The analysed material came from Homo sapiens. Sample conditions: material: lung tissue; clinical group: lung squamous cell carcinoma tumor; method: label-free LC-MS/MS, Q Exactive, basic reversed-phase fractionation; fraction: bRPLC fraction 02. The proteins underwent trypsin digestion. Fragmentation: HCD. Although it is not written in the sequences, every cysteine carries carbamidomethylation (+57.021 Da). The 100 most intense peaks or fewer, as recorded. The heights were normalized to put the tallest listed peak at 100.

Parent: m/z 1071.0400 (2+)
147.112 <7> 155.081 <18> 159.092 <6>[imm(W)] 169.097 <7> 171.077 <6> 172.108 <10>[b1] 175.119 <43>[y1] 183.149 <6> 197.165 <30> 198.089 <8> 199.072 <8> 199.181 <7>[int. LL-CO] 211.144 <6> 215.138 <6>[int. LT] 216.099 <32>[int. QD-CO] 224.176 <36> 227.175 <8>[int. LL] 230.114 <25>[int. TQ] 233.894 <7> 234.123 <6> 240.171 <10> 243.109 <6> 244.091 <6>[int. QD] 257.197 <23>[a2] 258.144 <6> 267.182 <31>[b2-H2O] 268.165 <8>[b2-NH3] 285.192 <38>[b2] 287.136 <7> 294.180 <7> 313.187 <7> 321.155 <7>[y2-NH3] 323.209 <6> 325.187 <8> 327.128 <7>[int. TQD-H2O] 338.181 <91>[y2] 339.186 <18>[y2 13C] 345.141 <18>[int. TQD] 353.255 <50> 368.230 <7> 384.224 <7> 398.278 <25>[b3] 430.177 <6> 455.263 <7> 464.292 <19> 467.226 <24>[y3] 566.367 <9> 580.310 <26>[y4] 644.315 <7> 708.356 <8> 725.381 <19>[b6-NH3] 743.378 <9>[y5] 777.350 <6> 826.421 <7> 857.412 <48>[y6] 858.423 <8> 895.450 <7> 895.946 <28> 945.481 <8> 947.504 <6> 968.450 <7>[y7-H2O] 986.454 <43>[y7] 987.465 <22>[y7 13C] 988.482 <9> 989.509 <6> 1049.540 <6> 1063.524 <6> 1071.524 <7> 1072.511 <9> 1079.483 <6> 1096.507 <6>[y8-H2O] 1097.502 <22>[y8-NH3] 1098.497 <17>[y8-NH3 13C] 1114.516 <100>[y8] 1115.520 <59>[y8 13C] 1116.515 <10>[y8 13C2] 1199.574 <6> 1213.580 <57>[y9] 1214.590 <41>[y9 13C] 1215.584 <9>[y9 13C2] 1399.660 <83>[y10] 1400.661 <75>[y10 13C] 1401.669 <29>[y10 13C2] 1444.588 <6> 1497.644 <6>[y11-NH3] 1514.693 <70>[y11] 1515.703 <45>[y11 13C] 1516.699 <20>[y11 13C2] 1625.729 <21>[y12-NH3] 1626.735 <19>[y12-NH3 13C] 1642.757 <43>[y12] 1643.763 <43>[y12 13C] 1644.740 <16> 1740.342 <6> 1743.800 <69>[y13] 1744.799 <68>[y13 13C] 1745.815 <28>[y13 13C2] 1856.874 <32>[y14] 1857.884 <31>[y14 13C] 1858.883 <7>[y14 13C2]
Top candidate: [+43.0058]-KLLTQDWVQENYLEYR
Est. probability: 99%
PTMs: carbamylation on the N-terminus; Molecular formula: C97H145N25O30; Error: +3.0 ppm; Precursor neutral mass: 2140.065 Da